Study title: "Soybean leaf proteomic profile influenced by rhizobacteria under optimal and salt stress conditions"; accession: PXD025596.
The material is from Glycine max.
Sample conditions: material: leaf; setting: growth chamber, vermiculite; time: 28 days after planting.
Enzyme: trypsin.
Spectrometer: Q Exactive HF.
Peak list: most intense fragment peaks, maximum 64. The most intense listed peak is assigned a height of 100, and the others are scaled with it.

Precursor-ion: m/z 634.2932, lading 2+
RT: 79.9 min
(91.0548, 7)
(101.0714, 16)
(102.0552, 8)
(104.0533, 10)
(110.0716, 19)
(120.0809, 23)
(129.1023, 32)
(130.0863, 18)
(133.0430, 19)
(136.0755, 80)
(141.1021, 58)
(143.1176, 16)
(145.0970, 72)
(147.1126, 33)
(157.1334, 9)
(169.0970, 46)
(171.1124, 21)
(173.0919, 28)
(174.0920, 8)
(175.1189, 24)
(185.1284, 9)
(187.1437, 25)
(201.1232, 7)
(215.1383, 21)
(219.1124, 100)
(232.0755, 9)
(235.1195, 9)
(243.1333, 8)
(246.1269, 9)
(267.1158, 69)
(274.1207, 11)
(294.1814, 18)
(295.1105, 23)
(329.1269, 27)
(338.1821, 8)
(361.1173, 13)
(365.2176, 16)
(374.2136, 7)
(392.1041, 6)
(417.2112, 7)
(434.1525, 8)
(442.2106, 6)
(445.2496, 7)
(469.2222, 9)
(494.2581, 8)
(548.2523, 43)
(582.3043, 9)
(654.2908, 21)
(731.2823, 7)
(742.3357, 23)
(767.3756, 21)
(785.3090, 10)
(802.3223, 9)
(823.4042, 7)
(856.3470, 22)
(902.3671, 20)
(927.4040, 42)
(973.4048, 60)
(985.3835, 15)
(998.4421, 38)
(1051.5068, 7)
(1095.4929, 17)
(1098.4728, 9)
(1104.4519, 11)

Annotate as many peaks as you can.
ion	m/z
y1	147.1126
y2	294.1814
y3	365.2176
y4	494.2581
y5	654.2908
y6	767.3756
y7	927.4040
y8	998.4421
y9	1095.4929
y9²⁺	548.2523
b2	173.0919
y1-H2O	129.1023
y1-NH3	130.0863
a2	145.0970
internal-PAC[Carbamidomethyl]	329.1269
internal-C[Carbamidomethyl]EA	361.1173
internal-C[Carbamidomethyl]LC[Carbamidomethyl]	434.1525
internal-PAC[Carbamidomethyl]L	442.2106
internal-PAC[Carbamidomethyl]LC[Carbamidomethyl]E	731.2823
E immonium	102.0552
F immonium	120.0809
C(cam) immonium	133.0430

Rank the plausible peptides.
TAPAC[Carbamidomethyl]LC[Carbamidomethyl]EAFK (confident, 99%)
Apparently also in the isolation window: YMAC[Carbamidomethyl]C[Carbamidomethyl]LMYR/2 at m/z 634.26, with y1 175.1189, b2 295.1105, y2 338.1821, y3 469.2222, y4 582.3043, y5 742.3357, y6 902.3671, y7 973.4048, y8 1104.4519